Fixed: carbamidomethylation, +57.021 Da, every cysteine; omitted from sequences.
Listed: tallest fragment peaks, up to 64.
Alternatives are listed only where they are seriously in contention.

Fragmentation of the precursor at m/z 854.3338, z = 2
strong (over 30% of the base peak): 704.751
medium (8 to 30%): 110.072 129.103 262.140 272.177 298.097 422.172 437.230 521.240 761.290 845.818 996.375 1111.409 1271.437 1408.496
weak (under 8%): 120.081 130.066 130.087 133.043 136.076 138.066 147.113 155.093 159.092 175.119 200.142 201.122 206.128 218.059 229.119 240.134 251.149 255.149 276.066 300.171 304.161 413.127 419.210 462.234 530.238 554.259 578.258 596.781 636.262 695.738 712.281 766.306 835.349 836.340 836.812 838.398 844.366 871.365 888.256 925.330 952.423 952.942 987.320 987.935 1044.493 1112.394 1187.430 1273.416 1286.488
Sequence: WLHCDACEDVCDK, 0.99
Modified residues: only the fixed ones
Theoretical neutral mass: 1706.6487 Da
Matched intensity: 82%
Bonds covered: 11 of 12
From protein: Peptide-N(4)-(N-acetyl-beta-glucosaminyl)asparagine amidase (NGLY1, Q96IV0)
Protein's organism: Homo sapiens
Ions assigned:
mz,ion
704.75,y11(2+)
110.07,Imm-H
437.23,b3
1271.44,y10
422.17,y3
845.82,prec-17(2+)
521.24,y4
1111.41,y9
262.14,y2
761.29,y12(2+)
272.18,a2
129.10,y1-18
1408.50,y11
996.38,y8
298.10,int. HC
636.26,y5
147.11,y1
1187.43,b9
159.09,Imm-W
133.04,Imm-C(cam)
925.33,y7
1286.49,b10
251.15,int. LH
276.07,int. CD
712.28,b5
413.13,int. HCD
130.09,y1-17
695.74,y11-18(2+)
300.17,b2

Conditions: The analysed material came from Homo sapiens. Sample details: material: colorectal tissue, microdissected cells (FFPE); clinical group: adenoma. Digested with trypsin. How were the ions fragmented? By HCD.